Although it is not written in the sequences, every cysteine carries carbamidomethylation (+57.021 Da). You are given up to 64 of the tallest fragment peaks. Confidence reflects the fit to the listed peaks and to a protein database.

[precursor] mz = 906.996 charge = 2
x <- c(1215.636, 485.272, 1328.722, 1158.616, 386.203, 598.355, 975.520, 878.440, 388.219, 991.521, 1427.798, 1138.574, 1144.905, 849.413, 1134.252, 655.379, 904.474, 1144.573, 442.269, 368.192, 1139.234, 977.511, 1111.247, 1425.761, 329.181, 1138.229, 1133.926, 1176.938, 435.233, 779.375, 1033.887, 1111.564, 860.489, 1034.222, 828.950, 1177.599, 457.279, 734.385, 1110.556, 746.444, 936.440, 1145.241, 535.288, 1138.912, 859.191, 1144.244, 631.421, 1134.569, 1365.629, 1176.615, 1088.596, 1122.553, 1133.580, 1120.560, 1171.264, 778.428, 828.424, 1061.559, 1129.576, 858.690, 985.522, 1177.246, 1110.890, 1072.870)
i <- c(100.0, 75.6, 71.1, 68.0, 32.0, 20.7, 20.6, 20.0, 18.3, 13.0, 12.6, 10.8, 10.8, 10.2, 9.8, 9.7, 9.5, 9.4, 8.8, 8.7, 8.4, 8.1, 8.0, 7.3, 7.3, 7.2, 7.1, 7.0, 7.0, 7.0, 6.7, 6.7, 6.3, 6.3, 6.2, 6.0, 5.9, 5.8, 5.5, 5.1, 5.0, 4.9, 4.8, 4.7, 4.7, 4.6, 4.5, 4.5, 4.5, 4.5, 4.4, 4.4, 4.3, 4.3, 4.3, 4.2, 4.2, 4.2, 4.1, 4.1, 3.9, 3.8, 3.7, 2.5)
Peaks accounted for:
329.181	int TQV
368.192	b3-H2O+
386.203	b3+
388.219	y4+
442.269	int TQVI
457.279	a4+
485.272	b4+
535.288	y5+
598.355	b5+
655.379	b6+
734.385	y7+
778.428	y15++
828.950	y16++
849.413	y8+
1061.559	y10+
1158.616	y11+
1215.636	y12+
1328.722	y13+
1425.761	b13+
1427.798	y14+
Best candidate: [Carbamyl]-ITQVIGPVIDAQFPSGK
Match confidence: probable
Chemical formula: C82H133N21O25
Matched intensity: 62%
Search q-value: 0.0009
From protein: ATP synthase subunit beta (atpD, P26527)
Location: 13-29
Order not shown by the fragments: V8-I9, A11-Q12, P14-K17

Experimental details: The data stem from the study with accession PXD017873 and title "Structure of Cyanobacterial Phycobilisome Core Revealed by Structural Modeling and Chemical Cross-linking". The material is from Synechocystis sp. PCC 6803 substr. GT-S. The study aims to model the structure of the cyanobacterial phycobilisome core and its coupling to the photosystems. Isolated phycobilisome core preparations were cross-linked with an isotope-coded cross-linker, and the cross-links were identified by mass spectrometry. The cross-link restraints were combined with homology modeling. Conditions of this sample: treatment: BS3 chemical cross-linking. Cleaved with trypsin. Mass spectrometer used: Q Exactive HF.